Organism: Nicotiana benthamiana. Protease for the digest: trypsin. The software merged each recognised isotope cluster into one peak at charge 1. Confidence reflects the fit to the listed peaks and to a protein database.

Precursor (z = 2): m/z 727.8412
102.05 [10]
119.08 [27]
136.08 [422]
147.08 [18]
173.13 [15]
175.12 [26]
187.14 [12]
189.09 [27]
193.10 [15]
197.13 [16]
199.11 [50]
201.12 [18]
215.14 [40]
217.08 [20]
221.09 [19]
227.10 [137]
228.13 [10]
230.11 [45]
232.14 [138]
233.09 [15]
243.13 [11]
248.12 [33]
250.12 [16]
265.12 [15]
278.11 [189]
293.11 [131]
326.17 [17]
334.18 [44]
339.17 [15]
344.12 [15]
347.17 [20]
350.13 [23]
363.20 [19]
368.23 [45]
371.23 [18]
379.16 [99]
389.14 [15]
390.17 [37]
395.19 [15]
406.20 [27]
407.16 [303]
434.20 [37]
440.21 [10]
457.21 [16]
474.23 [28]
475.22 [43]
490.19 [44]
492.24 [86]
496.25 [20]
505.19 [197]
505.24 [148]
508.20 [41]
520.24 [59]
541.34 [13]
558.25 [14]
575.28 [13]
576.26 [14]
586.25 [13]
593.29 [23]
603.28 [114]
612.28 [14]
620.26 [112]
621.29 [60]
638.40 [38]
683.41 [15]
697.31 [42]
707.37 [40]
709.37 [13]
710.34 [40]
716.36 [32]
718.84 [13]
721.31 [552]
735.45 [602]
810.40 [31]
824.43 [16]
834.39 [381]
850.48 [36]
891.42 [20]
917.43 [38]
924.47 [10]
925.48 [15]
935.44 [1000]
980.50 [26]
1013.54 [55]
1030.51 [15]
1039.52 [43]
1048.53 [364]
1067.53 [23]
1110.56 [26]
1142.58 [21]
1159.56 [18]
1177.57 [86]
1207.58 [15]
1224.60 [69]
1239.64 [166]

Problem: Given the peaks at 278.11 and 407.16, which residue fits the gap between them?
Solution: Measured gap 129.05 versus residue mass 129.04: a match to glutamate (E).

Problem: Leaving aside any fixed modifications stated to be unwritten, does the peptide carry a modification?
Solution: No modification to report.

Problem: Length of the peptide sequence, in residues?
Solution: 14 amino acid residues.

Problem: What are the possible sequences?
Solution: {"GGYEITITDASDGR": "99%"}

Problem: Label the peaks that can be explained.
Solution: 175.12 y1, 232.14 y2, 347.17 y3, 434.20 y4, 505.24 y5, 620.26 y6, 721.31 y7, 834.39 y8, 935.44 y9, 1048.53 y10, 1177.57 y11, 278.11 b3, 407.16 b4, 520.24 b5, 621.29 b6, 917.43 y9-H2O, 1030.51 y10-H2O, 1159.56 y11-H2O, 389.14 b4-H2O, 603.28 b6-H2O, 716.36 b7-H2O, 250.12 a3, 379.16 a4, 492.24 a5, 593.29 a6, 718.84 prec-H2O++, 187.14 int. IT-CO, 189.09 int. TD-CO, 193.10 int. GY-CO, 197.13 int. IT-H2O, 215.14 int. IT, 217.08 int. TD, 221.09 int. GY, 243.13 int. EI, 265.12 int. YE-CO, 293.11 int. YE, 350.13 int. GYE, 406.20 int. YEI, 102.05 imm E, 136.08 imm Y

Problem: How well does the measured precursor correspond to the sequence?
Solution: Calc. m/z 727.8415, error -0.4 ppm.

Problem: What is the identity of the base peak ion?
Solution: Peak m/z 935.44 -> y9: the last 9 residues (TITDASDGR), charge 1+.